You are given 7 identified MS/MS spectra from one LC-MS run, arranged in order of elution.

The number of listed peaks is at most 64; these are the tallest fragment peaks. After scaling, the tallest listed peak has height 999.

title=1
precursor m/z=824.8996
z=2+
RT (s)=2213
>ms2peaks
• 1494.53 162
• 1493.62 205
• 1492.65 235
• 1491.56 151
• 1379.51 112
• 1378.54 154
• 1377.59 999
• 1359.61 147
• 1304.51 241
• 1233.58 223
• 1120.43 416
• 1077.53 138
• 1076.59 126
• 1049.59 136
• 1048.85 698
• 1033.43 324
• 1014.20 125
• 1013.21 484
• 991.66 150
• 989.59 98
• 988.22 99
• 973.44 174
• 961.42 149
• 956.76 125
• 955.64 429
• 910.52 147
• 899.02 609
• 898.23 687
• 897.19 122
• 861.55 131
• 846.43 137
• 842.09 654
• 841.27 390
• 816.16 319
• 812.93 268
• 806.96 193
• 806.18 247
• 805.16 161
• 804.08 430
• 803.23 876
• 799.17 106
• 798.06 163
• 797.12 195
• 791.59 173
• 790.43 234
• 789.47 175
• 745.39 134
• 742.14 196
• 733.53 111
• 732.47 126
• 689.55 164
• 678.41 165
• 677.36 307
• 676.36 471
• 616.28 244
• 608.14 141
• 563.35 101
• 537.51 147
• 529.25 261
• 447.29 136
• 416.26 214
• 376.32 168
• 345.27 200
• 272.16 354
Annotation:
272.16	y2
616.28	y5
745.39	y6
973.44	y7
1120.43	y8
1233.58	y9
1304.51	y10
345.27	b1
416.26	b2
529.25	b3
676.36	b4
1033.43	b6
1377.59	b9
1359.61	b9-H2O
816.16	precursor-H2O^2
1378.54	b9 iso1
Best hit: [+229.1629]-DAIFC[+125.0477]ENTEPR
Estimated confidence: 99%
Not ruled out: none
Explained intensity: 30%
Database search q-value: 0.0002
Residues the ladder does not order: N7-E9, P10-R11

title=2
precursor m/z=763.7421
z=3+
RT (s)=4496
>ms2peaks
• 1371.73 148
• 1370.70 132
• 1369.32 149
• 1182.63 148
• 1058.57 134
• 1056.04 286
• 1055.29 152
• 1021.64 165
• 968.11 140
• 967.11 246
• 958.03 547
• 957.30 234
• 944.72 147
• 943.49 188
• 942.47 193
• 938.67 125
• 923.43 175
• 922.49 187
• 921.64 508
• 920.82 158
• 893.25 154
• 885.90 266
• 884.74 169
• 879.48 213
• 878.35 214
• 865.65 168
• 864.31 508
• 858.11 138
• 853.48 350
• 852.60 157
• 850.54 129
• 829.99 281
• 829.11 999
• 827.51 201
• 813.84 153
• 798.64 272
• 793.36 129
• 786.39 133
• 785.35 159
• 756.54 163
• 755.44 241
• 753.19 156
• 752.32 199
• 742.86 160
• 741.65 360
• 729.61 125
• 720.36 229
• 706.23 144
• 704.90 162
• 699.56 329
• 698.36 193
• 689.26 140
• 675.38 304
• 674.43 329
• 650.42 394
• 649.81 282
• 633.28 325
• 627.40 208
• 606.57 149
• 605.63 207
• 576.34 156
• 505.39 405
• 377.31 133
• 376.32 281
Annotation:
376.32	y1
505.39	y2
633.28	y3
878.35	y5
674.43	y8^2
852.60	y11^2
938.67	y13^2
699.56	b5
827.51	b6
942.47	b7
649.81	b9^2
829.11	b12^2
893.25	b13^2
Best hit: [+229.1629]-AITALQDQC[+125.0477]LNMQEK[+229.1629]
Estimated confidence: 90%
Not ruled out: none
Explained intensity: 27%
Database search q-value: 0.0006
Residues the ladder does not order: A1-I2, T3-A4, Q8-C9, N11-M12

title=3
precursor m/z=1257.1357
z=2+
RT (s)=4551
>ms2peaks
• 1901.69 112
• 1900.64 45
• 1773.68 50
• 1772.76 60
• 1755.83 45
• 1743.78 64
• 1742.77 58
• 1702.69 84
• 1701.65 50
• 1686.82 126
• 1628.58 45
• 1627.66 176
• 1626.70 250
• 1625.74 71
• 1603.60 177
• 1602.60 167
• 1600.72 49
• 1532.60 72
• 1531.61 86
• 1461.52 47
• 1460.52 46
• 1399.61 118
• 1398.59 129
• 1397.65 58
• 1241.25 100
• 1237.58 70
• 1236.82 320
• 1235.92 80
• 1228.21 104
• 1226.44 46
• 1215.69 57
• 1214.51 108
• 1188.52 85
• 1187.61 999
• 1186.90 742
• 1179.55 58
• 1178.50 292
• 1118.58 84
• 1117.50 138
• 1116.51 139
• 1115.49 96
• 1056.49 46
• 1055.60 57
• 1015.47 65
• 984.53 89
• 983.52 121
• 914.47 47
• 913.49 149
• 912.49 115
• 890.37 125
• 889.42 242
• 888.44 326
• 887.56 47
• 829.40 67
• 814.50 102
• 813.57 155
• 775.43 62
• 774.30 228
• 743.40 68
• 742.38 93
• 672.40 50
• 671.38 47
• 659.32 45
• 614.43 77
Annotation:
888.44	y9
1116.51	y11
1015.47	y20^2
614.43	b4
671.38	b5
742.38	b6
813.57	b7
912.49	b8
983.52	b9
1397.65	b12
1625.74	b14
672.40	y6-NH3
1214.51	y12-NH3
814.50	b7 iso1
984.53	b9 iso1
1215.69	y12-NH3 iso1
Best hit: [+229.1629]-LAAEGAAVAAC[+125.0477]DLDGAAAQDTVR
Estimated confidence: 90%
Not ruled out: none
Explained intensity: 21%
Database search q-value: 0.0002
Residues the ladder does not order: L1-A3, A10-D12, L13-D14, G15-R23

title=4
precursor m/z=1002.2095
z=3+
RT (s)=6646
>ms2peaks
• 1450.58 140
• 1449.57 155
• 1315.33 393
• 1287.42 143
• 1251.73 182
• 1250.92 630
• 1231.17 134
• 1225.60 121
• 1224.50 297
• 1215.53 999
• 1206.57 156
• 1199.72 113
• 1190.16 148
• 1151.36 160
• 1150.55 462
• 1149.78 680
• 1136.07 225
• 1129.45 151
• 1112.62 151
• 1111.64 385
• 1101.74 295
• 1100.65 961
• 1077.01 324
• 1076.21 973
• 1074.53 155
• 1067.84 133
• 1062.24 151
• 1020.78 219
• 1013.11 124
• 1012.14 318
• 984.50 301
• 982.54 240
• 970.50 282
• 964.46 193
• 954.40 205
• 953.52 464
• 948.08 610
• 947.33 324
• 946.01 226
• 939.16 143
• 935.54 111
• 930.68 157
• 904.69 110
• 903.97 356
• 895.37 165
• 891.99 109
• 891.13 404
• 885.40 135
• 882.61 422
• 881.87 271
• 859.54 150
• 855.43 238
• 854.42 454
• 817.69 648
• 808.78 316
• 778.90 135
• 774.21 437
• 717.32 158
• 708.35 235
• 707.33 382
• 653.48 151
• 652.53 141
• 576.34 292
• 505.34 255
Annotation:
505.34	y2
576.34	y3
707.33	y4
854.42	y5
982.54	y6
1111.64	y7
1224.50	y8
930.68	b4
652.53	b7^2
774.21	b9^2
817.69	b10^2
891.13	b11^2
947.33	b12^2
1012.14	b13^2
1076.21	b14^2
1149.78	b15^2
1215.53	b16^2
1250.92	b17^2
1315.33	b18^2
964.46	y6-H2O
855.43	y5 iso1
1112.62	y7 iso1
1225.60	y8 iso1
Best hit: [+229.1629]-LK[+229.1629]TEPFEENSFLEQFMAEK[+229.1629]
Estimated confidence: 99%
Not ruled out: none
Explained intensity: 49%
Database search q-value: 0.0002
Residues the ladder does not order: L1-E4, P5-E7, E8-N9

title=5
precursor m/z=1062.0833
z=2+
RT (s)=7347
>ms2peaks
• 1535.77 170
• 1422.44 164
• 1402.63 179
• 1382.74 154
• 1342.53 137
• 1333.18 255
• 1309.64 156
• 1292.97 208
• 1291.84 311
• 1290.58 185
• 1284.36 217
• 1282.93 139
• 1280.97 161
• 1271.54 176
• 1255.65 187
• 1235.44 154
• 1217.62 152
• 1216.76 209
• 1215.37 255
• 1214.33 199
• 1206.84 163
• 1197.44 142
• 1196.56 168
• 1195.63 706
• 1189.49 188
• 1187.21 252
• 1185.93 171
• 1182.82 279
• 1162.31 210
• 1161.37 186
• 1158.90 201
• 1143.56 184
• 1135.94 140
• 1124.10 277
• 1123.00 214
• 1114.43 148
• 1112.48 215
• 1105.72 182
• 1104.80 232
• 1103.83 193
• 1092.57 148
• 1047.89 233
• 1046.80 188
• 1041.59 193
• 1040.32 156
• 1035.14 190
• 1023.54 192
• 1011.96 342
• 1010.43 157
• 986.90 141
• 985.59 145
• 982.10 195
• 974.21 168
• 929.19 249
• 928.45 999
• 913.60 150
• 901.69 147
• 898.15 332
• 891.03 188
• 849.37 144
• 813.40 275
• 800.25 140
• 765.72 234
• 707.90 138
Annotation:
1195.63	y8
891.03	y12^2
813.40	b4
928.45	b5
1271.54	b8
1342.53	b9
1196.56	y8 iso1
Best hit: [+229.1629]-LLC[+125.0477]EDPVFAEYIK[+229.1629]
Estimated confidence: 99%
Not ruled out: none
Explained intensity: 19%
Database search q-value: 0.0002
Residues the ladder does not order: L2-E4, P6-F8, E10-K13

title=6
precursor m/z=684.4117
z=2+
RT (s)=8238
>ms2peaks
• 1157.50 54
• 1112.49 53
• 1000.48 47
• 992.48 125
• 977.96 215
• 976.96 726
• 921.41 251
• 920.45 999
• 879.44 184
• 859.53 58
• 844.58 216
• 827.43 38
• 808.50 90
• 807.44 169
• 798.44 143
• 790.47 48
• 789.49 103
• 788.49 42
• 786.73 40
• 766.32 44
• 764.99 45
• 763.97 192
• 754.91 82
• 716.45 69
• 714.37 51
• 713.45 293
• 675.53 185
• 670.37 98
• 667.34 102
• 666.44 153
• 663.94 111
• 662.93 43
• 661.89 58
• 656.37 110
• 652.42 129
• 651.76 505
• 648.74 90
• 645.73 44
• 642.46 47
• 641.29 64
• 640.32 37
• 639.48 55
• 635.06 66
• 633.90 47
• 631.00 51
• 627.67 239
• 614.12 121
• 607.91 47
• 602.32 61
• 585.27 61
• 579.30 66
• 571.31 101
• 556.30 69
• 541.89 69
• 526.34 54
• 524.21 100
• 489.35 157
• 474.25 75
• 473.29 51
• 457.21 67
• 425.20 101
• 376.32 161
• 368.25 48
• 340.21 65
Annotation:
376.32	y1
716.45	y4
652.42	b3
992.48	b6
489.35	y2 or b2
879.44	b5 or y5
675.53	precursor-H2O^2
Best hit: [+229.1629]-MQYLNIK[+229.1629]
Estimated confidence: 90%
Not ruled out: none
Explained intensity: 13%
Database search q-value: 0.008
Residues the ladder does not order: M1-Y3, L4-I6

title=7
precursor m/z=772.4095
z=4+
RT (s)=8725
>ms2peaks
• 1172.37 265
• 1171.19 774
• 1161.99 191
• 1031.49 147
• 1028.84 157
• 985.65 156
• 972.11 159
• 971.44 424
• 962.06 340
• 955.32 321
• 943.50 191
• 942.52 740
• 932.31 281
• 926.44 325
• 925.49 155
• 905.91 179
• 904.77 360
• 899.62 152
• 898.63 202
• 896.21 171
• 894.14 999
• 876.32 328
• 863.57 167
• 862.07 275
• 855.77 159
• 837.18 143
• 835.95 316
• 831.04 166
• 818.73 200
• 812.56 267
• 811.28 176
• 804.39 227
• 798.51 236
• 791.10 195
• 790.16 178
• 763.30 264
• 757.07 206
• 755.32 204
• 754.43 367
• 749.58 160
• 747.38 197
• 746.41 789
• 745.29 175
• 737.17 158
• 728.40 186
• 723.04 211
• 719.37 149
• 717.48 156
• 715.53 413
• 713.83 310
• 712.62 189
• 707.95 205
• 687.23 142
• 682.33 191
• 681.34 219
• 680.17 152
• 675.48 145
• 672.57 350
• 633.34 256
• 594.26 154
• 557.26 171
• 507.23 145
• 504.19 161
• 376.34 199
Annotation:
504.19	y4
633.34	y5
932.31	y8
1031.49	y9
675.48	b5
723.04	b13^2
835.95	b15^2
1028.84	b18^2
713.83	b13-H2O^2
955.32	b17-H2O^2
728.40	b6-H2O or y6-H2O
746.41	y6 or b6
1171.19	y21^2 or b21^2
Best hit: [+229.1629]-SVTASAPGSENLTLIQQEVDALEELSR
Estimated confidence: 90%
Not ruled out: none
Explained intensity: 25%
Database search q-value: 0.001
Residues the ladder does not order: S1-S5, A6-T13, Q16-E18, D20-L22, E24-R27

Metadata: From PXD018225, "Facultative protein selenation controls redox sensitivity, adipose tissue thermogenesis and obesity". Species: Mus musculus. The digesting enzyme was trypsin. Acquired on LTQ Orbitrap Velos with CID. MS2 resolution: low (0.5 m/z tolerance).